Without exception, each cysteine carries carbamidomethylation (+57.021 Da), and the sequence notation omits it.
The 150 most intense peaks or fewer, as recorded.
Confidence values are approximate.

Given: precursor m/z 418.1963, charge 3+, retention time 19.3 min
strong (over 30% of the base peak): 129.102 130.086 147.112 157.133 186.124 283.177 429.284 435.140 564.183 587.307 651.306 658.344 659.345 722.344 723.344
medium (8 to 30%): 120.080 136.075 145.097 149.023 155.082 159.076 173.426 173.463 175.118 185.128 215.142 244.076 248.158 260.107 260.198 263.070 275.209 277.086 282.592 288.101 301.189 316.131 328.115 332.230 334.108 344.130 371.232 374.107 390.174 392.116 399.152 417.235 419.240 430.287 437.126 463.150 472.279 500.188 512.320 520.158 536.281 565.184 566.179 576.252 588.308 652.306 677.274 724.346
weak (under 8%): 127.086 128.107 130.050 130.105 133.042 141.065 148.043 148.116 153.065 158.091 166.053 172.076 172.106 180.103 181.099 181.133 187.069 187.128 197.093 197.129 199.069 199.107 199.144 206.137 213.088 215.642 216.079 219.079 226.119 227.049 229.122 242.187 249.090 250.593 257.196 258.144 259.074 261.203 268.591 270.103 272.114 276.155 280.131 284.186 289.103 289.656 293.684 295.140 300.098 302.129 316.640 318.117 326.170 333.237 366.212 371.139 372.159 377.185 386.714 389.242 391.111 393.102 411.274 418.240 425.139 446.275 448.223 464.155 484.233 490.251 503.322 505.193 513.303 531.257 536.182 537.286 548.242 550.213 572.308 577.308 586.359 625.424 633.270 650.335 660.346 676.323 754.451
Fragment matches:
m/z 129.102: y1-H2O
m/z 429.284: y4
m/z 564.183: b4
m/z 147.112: y1
m/z 283.177: internal-PGK
m/z 435.140: b3
m/z 130.086: y1-NH3
m/z 332.230: y3
m/z 565.184: b4+i
m/z 430.287: y4+i
m/z 275.209: y2
m/z 215.142: y4(2+)
m/z 390.174: internal-ELM(ox)
m/z 677.274: b5
m/z 512.320: y5-CH4SO
m/z 372.159: internal-ELM(ox)-H2O
m/z 411.274: y4-H2O
m/z 257.196: y2-H2O
m/z 130.105: y1-H2O+i
m/z 133.042: Imm-C(cam)
m/z 754.451: y7-CH4SO
m/z 148.116: y1+i
m/z 215.642: y4(2+)+i
Candidate: (ac)-TCMELM(ox)PGKK 90%
Modifications: acetylation on the N-terminus and oxidation on M6; Precursor error: +0.7 ppm; Backbone bonds with an ion: 7 of 9; Organism: Fusobacterium nucleatum; Order not fixed by the main ion series: T1-M3

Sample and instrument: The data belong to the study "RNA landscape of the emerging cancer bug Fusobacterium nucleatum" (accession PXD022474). This one is from Fusobacterium nucleatum subsp. nucleatum ATCC 23726. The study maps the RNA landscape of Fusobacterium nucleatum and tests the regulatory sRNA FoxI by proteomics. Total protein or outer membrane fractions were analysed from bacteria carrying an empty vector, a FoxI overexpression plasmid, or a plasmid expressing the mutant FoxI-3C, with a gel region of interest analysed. The sample: strain: ATCC 23726. Digested with trypsin. Recorded with HCD fragmentation (instrument: Orbitrap Fusion).